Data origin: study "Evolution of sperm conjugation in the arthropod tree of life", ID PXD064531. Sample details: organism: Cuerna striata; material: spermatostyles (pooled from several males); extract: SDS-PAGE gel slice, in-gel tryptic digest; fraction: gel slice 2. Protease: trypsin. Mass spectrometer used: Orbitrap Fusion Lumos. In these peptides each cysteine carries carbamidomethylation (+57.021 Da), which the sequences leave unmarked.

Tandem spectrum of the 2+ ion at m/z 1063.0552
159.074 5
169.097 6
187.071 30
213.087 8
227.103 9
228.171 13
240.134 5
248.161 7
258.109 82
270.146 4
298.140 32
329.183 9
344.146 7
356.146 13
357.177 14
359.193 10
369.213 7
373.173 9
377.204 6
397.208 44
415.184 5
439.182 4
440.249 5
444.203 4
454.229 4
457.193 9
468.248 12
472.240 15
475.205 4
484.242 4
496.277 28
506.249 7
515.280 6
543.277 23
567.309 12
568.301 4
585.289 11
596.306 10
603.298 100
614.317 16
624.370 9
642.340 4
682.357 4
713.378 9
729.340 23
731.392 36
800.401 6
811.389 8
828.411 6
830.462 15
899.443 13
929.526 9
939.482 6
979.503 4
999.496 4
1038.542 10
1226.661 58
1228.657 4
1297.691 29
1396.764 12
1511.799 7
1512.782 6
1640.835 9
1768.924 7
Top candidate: DAAVKEDVAPAEVVKPEETK (prob. 0.99)
Elemental formula: C92H153N23O34; Precursor error: +0.4 ppm; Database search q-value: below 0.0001; Stretches of unproven order: D1-A2, P10-E12, T19-K20
Identified fragments: y2 248.161 | y3 377.204 | y4 506.249 | y5 603.298 | y6 731.392 | y7 830.462 | y8 929.526 | y11 1226.661 | y12 1297.691 | y13 1396.764 | y14 1511.799 | y15 1640.835 | y16 1768.924 | b2 187.071 | b3 258.109 | b4 357.177 | b6 614.317 | b7 729.340 | b8 828.411 | b9 899.443 | b18^2 939.482 | y3-18 359.193 | y5-18 585.289 | y6-18 713.378 | b5-17 468.248 | b6-18 596.306 | b8-17 811.389 | a2 159.074 | a4 329.183 | internal-AP 169.097 | internal-PE 227.103 | internal-VK 228.171 | internal-APA 240.134 | internal-PAE 298.140 | internal-EDV 344.146 | internal-PEE 356.146 | internal-KED 373.173 | internal-PAEV 397.208 | internal-EDVA 415.184 | internal-PEET 457.193 | internal-VKED 472.240 | internal-KPEE 484.242 | internal-PAEVV 496.277 | internal-PAEVVK 624.370